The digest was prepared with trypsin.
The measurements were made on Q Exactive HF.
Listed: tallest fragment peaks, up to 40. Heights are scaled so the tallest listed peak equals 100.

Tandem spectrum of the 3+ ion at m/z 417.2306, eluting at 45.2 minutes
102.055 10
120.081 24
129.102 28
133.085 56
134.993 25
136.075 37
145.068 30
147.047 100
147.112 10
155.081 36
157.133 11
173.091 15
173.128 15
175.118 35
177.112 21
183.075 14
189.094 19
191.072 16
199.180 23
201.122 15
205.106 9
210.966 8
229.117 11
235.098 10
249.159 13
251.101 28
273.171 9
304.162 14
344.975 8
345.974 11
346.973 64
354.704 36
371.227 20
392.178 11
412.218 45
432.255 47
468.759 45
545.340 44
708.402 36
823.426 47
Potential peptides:
#1 EALLDYLKER, probability 99%
Elemental formula: C56H92N14O18; Calculated mass: 1248.6714 Da; Bond coverage: 7 of 9; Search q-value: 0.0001; Order not fixed by the main ion series: E1-L3
Explained peaks:
y1: 175.118
y2: 304.162
y3: 432.255
y4: 545.340
y4++: 273.171
y5: 708.402
y5++: 354.704
y6: 823.426
y6++: 412.218
y7++: 468.759
b2-H2O: 183.075
a1: 102.055
a2: 173.091
int LD-CO: 201.122
int LD: 229.117
int LKE: 371.227
int LDY: 392.178
Y immonium: 136.075